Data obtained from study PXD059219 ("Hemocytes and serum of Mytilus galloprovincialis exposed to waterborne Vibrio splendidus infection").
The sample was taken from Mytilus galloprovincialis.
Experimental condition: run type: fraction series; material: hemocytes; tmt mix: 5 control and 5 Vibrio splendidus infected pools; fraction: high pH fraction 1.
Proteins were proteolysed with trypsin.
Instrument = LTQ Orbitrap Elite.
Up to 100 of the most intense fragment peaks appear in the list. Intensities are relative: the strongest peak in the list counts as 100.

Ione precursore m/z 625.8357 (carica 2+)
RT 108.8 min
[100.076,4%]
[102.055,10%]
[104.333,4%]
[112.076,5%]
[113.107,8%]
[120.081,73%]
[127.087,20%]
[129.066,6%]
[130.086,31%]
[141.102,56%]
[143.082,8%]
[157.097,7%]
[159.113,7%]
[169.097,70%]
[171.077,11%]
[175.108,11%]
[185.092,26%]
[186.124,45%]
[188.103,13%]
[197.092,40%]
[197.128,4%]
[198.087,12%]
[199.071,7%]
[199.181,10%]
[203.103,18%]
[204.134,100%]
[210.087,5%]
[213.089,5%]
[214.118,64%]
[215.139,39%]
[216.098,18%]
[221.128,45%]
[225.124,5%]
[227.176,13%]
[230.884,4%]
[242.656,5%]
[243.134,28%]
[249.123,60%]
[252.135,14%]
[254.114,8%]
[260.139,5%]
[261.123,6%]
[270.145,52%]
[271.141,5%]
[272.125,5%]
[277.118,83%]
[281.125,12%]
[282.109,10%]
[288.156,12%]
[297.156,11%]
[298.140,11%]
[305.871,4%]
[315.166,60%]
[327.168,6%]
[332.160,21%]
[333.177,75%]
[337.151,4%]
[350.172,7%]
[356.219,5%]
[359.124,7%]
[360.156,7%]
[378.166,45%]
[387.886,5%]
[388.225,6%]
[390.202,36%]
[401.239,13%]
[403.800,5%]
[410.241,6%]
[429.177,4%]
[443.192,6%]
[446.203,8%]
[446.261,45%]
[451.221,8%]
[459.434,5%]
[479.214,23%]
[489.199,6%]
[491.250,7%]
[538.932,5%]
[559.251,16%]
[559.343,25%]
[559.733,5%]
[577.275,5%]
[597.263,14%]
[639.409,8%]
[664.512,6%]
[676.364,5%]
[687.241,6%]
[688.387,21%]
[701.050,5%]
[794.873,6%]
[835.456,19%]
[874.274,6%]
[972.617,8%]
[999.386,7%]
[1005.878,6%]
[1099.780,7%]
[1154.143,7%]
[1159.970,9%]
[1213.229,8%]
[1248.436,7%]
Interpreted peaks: 204.134 y1, 333.177 y2, 446.261 y3, 559.343 y4, 688.387 y5, 835.456 y6, 214.118 b2, 315.166 b3, 197.092 b2-NH3, 297.156 b3-H2O, 298.140 b3-NH3, 186.124 a2, 332.160 int(TTF-H2O), 350.172 int(TTF), 356.219 int(ELL), 360.156 int(TFE-H2O), 378.166 int(TFE), 390.202 int(FEL), 479.214 int(TTFE), 491.250 int(TFEL), 102.055 immonium E, 120.081 immonium F
What it could be: {"VNTTFELLEK[Carbamidomethyl]": 0.70, "VNTTFELLE[Carbamidomethyl]K": 0.05}
The fragments leave the site open.